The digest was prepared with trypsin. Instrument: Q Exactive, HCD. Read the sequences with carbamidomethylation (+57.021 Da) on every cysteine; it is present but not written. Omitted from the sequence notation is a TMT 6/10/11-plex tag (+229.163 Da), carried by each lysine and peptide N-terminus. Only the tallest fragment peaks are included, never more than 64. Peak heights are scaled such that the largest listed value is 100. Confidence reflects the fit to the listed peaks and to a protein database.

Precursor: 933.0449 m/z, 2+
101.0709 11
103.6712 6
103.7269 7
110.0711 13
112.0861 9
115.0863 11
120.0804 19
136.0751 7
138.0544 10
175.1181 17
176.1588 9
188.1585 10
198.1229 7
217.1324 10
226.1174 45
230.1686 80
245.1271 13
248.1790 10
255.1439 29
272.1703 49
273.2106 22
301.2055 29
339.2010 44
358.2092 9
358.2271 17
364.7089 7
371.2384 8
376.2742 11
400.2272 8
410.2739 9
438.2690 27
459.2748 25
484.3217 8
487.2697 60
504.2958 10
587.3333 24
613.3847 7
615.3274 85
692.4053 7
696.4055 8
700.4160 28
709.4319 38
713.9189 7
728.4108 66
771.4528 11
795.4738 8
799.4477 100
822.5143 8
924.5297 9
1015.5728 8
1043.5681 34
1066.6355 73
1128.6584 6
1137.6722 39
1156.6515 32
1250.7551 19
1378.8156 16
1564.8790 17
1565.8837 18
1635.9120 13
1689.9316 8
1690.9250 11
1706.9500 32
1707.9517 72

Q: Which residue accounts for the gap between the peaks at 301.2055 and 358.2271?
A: Between the peaks lies a gap of 57.0216, matching glycine (G), for which the residue mass is 57.0215.

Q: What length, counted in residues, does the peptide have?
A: The peptide has 15 residues.

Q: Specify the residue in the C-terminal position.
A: Arginine, written R.

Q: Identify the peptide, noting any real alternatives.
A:
  AGEQLAPFLPQLVPR: 0.99

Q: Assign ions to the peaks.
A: 101.0709 -> immonium Q; 112.0861 -> immonium R-NH3; 120.0804 -> immonium F; 175.1181 -> y1; 198.1229 -> PQ-CO internal; 217.1324 -> PF-CO internal; 226.1174 -> PQ internal; 230.1686 -> whole tag; 245.1271 -> PF internal; 255.1439 -> y2-NH3; 272.1703 -> y2; 273.2106 -> a1; 301.2055 -> b1; 339.2010 -> LPQ internal; 358.2092 -> PFL internal; 358.2271 -> b2; 371.2384 -> y3; 438.2690 -> PQLV internal; 459.2748 -> a3; 484.3217 -> y4; 487.2697 -> b3; 587.3333 -> a4; 615.3274 -> b4; 692.4053 -> y6-NH3; 696.4055 -> PFLPQL internal; 700.4160 -> a5; 709.4319 -> y6; 728.4108 -> b5; 771.4528 -> a6; 799.4477 -> b6; 822.5143 -> y7; 924.5297 -> precursor-NH3++; 1015.5728 -> a8; 1043.5681 -> b8; 1066.6355 -> y9; 1128.6584 -> a9; 1137.6722 -> y10; 1156.6515 -> b9; 1250.7551 -> y11; 1378.8156 -> y12; 1564.8790 -> y14; 1565.8837 -> y14 isotope

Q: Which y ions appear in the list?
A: y1, y2, y3, y4, y6, y7, y9, y10, y11, y12 and y14.

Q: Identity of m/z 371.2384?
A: The signal at m/z 371.2384 corresponds to y3, namely the last 3 residues (VPR), charge 1+.

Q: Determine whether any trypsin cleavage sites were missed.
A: There are none.